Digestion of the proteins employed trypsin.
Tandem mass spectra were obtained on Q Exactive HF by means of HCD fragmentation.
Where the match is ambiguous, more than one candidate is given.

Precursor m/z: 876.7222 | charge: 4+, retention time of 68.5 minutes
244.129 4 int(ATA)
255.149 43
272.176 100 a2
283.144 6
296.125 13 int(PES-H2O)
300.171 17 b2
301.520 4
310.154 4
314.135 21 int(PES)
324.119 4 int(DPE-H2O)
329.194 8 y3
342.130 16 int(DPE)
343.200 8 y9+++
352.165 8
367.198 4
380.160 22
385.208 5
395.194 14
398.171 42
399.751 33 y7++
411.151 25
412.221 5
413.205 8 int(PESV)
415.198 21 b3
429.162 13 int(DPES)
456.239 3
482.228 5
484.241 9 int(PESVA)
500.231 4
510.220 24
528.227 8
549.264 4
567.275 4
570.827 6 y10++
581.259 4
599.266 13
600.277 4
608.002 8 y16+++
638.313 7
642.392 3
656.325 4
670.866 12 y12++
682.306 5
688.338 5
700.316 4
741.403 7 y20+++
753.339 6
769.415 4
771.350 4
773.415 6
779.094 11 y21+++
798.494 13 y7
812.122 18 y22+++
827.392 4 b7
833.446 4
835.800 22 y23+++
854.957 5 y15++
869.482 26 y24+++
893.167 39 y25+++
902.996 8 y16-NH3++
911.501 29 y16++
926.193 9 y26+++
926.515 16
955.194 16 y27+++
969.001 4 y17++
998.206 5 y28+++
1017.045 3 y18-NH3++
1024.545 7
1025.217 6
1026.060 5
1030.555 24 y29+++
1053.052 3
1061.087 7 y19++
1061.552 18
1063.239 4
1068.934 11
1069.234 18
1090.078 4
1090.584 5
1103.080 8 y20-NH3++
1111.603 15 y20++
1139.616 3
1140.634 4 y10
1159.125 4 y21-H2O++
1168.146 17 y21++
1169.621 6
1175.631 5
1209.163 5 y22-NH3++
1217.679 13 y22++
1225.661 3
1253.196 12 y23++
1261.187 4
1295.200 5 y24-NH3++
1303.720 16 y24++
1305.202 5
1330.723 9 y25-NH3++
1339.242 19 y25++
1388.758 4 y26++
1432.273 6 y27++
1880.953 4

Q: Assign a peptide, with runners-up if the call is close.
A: WIDPESVATAVITAIDLPRDAEINDLTVRPGR
Estimated confidence: firm, 99%
Other contenders: none